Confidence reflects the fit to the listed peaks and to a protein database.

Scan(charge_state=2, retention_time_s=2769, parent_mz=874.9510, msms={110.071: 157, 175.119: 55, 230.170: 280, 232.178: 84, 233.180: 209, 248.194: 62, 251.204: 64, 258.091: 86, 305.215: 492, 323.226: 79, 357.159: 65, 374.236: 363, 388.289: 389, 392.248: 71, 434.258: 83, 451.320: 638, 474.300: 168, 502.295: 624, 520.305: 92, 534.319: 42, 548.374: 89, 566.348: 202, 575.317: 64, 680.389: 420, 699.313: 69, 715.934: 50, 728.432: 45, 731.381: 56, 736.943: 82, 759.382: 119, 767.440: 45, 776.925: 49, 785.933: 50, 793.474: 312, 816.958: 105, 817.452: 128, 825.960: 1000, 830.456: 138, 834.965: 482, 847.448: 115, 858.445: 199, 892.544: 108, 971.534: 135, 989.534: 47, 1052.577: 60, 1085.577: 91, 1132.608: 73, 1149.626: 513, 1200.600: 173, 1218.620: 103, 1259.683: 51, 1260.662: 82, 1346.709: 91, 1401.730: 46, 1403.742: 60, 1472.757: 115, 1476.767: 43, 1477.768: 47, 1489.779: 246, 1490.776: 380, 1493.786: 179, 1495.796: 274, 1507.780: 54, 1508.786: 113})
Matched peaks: y(1) at 451.320 | y(2) at 566.348 | y(3) at 680.389 | y(4) at 793.474 | y(5) at 892.544 | y(6) at 1052.577 | y(7) at 1149.626 | y(7)(2+) at 575.317 | y(7)-NH3 at 1132.608 | y(8)-H2O at 1259.683 | y(8)-NH3 at 1260.662 | b(2)-H3PO4 at 502.295 | b(4)-H3PO4 at 759.382 | b(5)-H3PO4 at 858.445 | b(6)-H3PO4 at 971.534 | b(7)-H3PO4 at 1085.577 | b(8)-H3PO4 at 1200.600 | prec-H3PO4(2+) at 825.960 | int PC[+57.0215] at 258.091 | int PC[+57.0215]V at 357.159 | int PC[+57.0215]VLND at 699.313 | tag ion at 305.215
Best match: [+304.2071]-S[+79.9663]QPC[+57.0215]VLNDK[+304.2071]
Assignment confidence: 0.99
Calculated mass: 1747.8825 Da
Precursor error: +2.8 ppm
Intensity explained: 51%
Backbone bonds with an ion: 7 of 8
Source protein: Protein FAM53B (FAM53B, Q14153)
Protein positions: 268-276
Neutral mass: 1747.887 Da

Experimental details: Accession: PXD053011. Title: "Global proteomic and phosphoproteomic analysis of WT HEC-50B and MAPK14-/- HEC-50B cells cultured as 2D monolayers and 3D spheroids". The specimen is from Homo sapiens. Sample conditions: strain: HEC-50B; material: cells; time: 12 days culture; extract: phosphopeptides (Fe-NTA enrichment); mixed conditions: wild type and MAPK14 knockout, 2D monolayer and 3D spheroid; fraction: 3. The digestion used trypsin. The instrument in this experiment was Orbitrap Exploris 480; ions were fragmented by HCD.